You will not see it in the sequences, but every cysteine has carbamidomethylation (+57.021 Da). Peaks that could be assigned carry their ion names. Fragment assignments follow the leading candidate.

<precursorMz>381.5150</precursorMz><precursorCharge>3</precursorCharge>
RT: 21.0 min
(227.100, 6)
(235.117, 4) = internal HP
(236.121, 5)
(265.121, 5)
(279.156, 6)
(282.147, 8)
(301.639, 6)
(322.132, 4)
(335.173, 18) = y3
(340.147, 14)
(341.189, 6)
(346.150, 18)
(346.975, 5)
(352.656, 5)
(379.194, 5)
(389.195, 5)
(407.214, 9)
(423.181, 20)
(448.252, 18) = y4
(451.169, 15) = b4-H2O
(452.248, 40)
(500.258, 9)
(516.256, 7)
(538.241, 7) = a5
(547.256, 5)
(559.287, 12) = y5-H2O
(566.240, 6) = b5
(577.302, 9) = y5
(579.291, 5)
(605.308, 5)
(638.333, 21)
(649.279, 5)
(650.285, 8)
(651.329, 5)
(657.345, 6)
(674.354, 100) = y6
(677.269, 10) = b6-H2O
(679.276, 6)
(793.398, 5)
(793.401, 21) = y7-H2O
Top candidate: EMAHPELGMK
Chance of being right: 0.90
Modifications: none
Monoisotopic mass: 1141.5260 Da
Precursor error: -2.5 ppm
Bond coverage: 4 of 9
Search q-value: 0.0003
Protein's organism: Caulobacter vibrioides
Order not fixed by the main ion series: E1-H4, G8-K10

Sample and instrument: Source organism: Caulobacter vibrioides NA1000. Sample conditions: strain: NA1000; medium: PYE. The protease used was trypsin. The instrument used was timsTOF Pro.